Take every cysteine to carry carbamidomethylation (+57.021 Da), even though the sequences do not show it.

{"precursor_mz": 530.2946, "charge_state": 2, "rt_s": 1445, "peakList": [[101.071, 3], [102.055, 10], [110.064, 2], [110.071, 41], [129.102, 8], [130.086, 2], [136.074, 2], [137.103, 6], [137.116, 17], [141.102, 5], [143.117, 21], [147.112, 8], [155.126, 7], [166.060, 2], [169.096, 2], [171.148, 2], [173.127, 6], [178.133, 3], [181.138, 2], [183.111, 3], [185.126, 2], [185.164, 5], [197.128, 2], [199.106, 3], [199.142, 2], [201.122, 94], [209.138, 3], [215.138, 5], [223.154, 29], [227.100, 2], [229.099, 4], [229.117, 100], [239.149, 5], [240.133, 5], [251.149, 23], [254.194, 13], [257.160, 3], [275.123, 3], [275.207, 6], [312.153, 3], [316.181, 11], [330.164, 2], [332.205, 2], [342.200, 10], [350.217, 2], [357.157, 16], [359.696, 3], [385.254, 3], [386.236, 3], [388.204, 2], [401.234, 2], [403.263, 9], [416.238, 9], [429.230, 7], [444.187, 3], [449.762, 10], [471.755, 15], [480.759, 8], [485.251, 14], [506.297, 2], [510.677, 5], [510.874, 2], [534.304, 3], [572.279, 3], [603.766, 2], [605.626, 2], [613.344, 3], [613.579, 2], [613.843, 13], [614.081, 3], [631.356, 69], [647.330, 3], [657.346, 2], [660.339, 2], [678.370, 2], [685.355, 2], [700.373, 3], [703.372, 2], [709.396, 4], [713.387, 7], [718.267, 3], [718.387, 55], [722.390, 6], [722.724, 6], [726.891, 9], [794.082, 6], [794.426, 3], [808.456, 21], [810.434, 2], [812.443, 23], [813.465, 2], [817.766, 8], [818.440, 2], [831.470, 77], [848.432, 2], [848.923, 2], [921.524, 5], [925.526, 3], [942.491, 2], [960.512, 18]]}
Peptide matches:
  VELSPMQKK [99%]
Calculated mass: 1058.5794 Da
Intensity explained: 59%
Peak identities:
mz,ion
101.07,Q immonium
102.06,E immonium
129.10,y1-18
130.09,y1-17
147.11,y1
201.12,a2
229.10,int. PM
229.12,b2
257.16,int. QK
275.21,y2
312.15,int. ELS-18
316.18,y5^2
330.16,int. ELS
342.20,b3
357.16,int. PMQ
359.70,y6^2
385.25,y3-18
386.24,y3-17
401.23,a4
403.26,y3
416.24,y7^2
429.23,b4
444.19,int. SPMQ
471.76,y8-18^2
480.76,y8^2
485.25,int. PMQK
534.30,y4
631.36,y5
700.37,y6-18
718.39,y6
813.47,y7-18
831.47,y7
942.49,y8-18
960.51,y8

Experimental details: In terms of species, the sample is from Homo sapiens. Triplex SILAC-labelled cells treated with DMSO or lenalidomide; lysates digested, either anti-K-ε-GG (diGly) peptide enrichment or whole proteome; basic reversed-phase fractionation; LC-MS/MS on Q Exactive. Enzyme: trypsin. MS/MS fragmentation: HCD.